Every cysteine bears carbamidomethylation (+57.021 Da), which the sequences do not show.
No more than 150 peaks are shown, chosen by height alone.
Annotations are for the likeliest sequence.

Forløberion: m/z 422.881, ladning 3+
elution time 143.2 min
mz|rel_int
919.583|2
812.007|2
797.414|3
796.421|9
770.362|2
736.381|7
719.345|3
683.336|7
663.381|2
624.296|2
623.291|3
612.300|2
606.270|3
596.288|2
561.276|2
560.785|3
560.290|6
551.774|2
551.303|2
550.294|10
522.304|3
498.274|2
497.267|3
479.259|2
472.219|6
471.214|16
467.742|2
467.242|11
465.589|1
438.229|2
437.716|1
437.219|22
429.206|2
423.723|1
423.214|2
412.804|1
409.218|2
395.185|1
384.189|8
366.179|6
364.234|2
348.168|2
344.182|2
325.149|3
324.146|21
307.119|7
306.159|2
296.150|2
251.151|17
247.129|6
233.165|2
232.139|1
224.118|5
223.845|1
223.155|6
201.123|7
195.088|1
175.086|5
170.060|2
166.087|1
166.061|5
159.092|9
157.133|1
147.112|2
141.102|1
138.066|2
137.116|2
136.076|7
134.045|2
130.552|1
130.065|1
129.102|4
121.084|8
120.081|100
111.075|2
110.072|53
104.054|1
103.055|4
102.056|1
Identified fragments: 110.072 is imm H; 111.075 is imm H iso1; 120.081 is imm F; 121.084 is imm F iso1; 134.045 is y1; 159.092 is imm W; 223.155 is internal-HI-CO; 247.129 is y2; 251.151 is internal-HI; 296.150 is internal-WH-CO; 306.159 is a2; 324.146 is internal-WH; 325.149 is internal-WH iso1; 364.234 is internal-LHL; 366.179 is y3-H2O; 384.189 is y3; 467.242 is y8++; 467.742 is y8++ iso1; 471.214 is b3; 472.219 is b3 iso1; 479.259 is y4-H2O; 497.267 is y4; 498.274 is y4 iso1; 560.290 is y9++; 612.300 is y5; 683.336 is y6; 770.362 is b6; 796.421 is y7
Top candidate: FWHIADLHLD (prob. 99%)
Modifications: none
Calculated mass: 1265.6193 Da
Matched intensity: 67%
Protein: Acid sphingomyelinase-like phosphodiesterase 3b (SMPDL3B, Q92485)
Position in protein: 23-32
Taxon: Homo sapiens
Residues whose order the peaks leave open: none

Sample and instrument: Sample from Homo sapiens. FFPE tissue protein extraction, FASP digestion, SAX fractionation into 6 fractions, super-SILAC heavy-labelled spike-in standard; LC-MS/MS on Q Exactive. Experimental condition: material: prostate tissue, FFPE radical prostatectomy; extract: whole cell protein extract, FASP digest; method: super-SILAC spike-in, SAX fractionation, Q Exactive. Fragmentation by HCD.